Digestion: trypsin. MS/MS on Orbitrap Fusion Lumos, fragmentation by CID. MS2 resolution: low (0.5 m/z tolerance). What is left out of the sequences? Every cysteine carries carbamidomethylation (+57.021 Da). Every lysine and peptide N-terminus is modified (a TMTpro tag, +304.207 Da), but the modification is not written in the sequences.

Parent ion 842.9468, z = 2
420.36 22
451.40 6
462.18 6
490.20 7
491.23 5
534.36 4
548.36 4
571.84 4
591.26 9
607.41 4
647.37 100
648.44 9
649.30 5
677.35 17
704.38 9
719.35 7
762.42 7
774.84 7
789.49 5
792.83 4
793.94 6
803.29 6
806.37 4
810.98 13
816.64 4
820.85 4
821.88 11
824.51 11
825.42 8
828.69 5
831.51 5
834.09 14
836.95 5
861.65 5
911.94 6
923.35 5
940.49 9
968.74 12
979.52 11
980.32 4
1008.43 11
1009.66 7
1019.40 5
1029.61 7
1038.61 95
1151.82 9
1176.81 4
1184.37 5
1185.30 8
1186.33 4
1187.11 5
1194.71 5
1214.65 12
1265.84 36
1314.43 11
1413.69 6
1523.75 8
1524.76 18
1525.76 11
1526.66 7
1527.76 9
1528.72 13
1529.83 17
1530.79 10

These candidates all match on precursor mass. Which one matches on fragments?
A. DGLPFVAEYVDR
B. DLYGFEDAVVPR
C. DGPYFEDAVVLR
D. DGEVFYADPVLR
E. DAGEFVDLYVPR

E; DAGEFVDLYVPR.

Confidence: firm
Matched peaks:
m/z 647.37: y5
m/z 1038.61: b7
m/z 1265.84: y11
m/z 420.36: b1
m/z 677.35: b4
m/z 834.09: parent-H2O^2
m/z 1008.43: y8
m/z 824.51: b5
m/z 648.44: y5 M+1
m/z 1151.82: b8
m/z 762.42: y6
m/z 1413.69: b10
m/z 861.65: y7
m/z 1194.71: y10
m/z 1176.81: y10-H2O
m/z 806.37: b5-H2O
m/z 534.36: y4
m/z 548.36: b3